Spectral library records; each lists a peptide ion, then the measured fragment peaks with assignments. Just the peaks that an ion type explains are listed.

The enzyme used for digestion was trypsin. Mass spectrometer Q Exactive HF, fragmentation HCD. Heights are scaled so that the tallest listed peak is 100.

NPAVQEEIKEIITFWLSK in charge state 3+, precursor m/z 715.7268
    159.092 (25%) (imm. W)
    169.097 (16%) (int. PA)
    184.108 (21%) (a2)
    195.076 (33%) (b2-NH3)
    201.122 (23%) (int. LS)
    212.102 (59%) (b2)
    234.143 (43%) (y2)
    243.133 (13%) (int. EI)
    265.127 (16%) (b3-H2O)
    266.113 (27%) (b3-NH3)
    283.139 (38%) (b3)
    347.225 (18%) (y3)
    365.183 (12%) (b4-NH3)
    382.207 (15%) (b4)
    387.149 (18%) (int. QEE)
    533.311 (26%) (y4)
    632.865 (30%) (y10 2+)
    654.310 (13%) (int. PAVQEE)
    677.706 (46%) (y17 3+)
    680.371 (40%) (y5)
    744.920 (14%) (y12-H2O 2+)
    781.418 (100%) (y6)
    809.944 (14%) (y13-NH3 2+)
    818.450 (26%) (y13 2+)
    873.474 (28%) (y14-H2O 2+)
    873.965 (48%) (y14-NH3 2+)
    882.474 (61%) (y14 2+)
    894.501 (95%) (y7)
    932.005 (77%) (y15 2+)
    932.512 (98%) (y15 2+ isotope)
    959.028 (21%) (y16-NH3 2+)
    967.542 (59%) (y16 2+)
    1007.582 (33%) (y8)
    1136.629 (63%) (y9)
    1264.720 (26%) (y10)
How sure: 99%

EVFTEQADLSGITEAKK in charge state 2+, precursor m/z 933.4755
    129.102 (16%) (y1-H2O)
    201.123 (37%) (a2)
    229.117 (46%) (b2)
    346.243 (24%) (y3)
    358.172 (16%) (b3-H2O)
    376.183 (25%) (b3)
    459.221 (22%) (b4-H2O)
    576.331 (33%) (y5)
    588.266 (29%) (b5-H2O)
    745.886 (36%) (y14 2+)
    746.422 (25%) (y7)
    810.409 (18%) (y15-H2O 2+)
    819.415 (71%) (y15 2+)
    833.461 (47%) (y8)
    924.462 (55%) (precursor-H2O 2+)
    946.552 (43%) (y9)
    1033.478 (35%) (b9)
    1061.574 (79%) (y10)
    1132.607 (100%) (y11)
    1243.631 (23%) (y12-NH3)
    1260.680 (66%) (y12)
    1389.706 (62%) (y13)
    1490.753 (48%) (y14)
    1637.811 (25%) (y15)
How sure: 99%